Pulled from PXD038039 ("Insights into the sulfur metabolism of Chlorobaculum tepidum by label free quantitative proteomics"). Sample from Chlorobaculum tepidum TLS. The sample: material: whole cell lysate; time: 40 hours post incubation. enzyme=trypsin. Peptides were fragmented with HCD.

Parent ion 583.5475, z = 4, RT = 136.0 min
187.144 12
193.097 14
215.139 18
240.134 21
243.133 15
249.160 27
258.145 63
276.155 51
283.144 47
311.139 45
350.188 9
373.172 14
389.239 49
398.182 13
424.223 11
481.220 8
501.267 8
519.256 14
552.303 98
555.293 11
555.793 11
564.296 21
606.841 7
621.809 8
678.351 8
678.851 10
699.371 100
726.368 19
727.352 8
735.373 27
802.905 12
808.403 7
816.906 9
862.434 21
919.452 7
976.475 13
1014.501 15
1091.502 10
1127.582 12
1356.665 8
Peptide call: LGSDKKPGGWTLDGGYFYIEK, 0.99
Molecular formula: C109H159N25O32; Monoisotopic mass: 2330.1583 Da; Error: +1.1 ppm; Explained intensity: 85%; Backbone bonds with an ion: 12 of 20; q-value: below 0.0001; Protein's organism: Chlorobaculum tepidum; Observed mass: 2330.161 Da
Peak annotations: 187.14 int. TL-CO; 215.14 int. TL; 240.13 b3-H2O; 243.13 int. IE; 258.15 b3; 276.16 y2; 283.14 int. YF-CO; 311.14 int. YF; 350.19 y5++; 373.17 b4; 389.24 y3; 398.18 int. PGGW; 424.22 int. FYI; 501.27 b5; 552.30 y4; 555.29 b11-H2O++; 555.79 b11-H2O++ M+1; 564.30 b11++; 678.35 b13++; 678.85 b13++ M+1; 699.37 y5; 726.37 b15-H2O++; 735.37 b15++; 816.91 b16++; 862.43 y6; 919.45 y7; 976.48 y8; 1091.50 y9; 1127.58 b11